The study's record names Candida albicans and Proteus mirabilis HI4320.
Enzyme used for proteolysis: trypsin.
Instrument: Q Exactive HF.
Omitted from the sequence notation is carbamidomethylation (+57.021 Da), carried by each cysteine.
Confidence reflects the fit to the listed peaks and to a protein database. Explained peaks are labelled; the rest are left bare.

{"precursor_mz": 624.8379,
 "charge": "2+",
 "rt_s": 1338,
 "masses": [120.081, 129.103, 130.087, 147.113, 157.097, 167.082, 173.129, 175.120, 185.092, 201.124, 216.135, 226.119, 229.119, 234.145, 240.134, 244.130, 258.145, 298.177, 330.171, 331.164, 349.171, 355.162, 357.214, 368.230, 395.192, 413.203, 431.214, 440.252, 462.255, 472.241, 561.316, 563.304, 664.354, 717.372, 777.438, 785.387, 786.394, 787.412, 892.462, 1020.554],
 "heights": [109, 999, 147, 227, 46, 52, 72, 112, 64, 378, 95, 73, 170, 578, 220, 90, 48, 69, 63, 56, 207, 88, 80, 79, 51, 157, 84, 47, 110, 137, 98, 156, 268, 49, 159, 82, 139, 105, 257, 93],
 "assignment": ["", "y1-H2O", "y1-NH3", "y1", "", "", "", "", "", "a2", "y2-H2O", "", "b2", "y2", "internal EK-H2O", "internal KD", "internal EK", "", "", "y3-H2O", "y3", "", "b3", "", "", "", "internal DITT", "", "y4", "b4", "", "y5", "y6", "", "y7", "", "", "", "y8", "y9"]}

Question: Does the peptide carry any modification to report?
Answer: No, there is none to report.

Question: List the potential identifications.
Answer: VEKDITTLDSK 99%

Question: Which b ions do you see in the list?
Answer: b2, b3 and b4.

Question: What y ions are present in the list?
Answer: y1, y2, y3, y4, y5, y6, y7, y8 and y9.

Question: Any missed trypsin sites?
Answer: 1 in total, after K3.

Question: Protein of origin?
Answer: Valine--tRNA ligase (valS, B4F2M9, Proteus mirabilis), residues 910 to 920.